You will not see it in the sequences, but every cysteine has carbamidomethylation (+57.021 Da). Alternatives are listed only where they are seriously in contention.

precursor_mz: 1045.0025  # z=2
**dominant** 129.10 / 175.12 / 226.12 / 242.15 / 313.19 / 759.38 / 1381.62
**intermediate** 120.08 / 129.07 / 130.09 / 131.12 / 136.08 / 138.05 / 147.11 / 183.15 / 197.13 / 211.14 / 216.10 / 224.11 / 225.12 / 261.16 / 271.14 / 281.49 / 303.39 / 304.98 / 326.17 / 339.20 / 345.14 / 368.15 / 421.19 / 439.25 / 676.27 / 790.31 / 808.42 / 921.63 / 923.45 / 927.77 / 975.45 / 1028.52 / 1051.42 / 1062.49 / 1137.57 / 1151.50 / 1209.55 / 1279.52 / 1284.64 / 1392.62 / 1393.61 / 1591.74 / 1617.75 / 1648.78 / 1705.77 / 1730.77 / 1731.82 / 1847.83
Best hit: LQAAGGPLGDFSSEPLQMDR [0.99]
Modifications: none; Theoretical neutral mass: 2087.9946 Da; Error: -2.0 ppm; Explained intensity: 53%; Backbone bonds with an ion: 12 of 19; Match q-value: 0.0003; Measured neutral mass: 2087.990 Da; Order not shown by the fragments: L1-Q2, P7-L8, G9-D10, S13-E14, P15-Q17, M18-D19
Fragment annotation: y1 175.12, y3 421.19, y6 759.38, y8 975.45, y9 1062.49, y10 1209.55, y12 1381.62, y14 1591.74, y15 1648.78, y16 1705.77, y18 1847.83, b2 242.15, b3 313.19, b2-NH3 225.12, internal-AG 129.07, internal-PL-CO 183.15, internal-PL 211.14, internal-QAA 271.14, internal-PLQ 339.20, imm F 120.08

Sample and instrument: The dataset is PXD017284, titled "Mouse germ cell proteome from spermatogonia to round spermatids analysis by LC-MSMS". Taxonomy: Mus musculus. Experimental condition: material: male germ cells; fraction: fraction 2. The peptides come from proteins digested with trypsin. Which instrument and fragmentation? Q Exactive HF and HCD.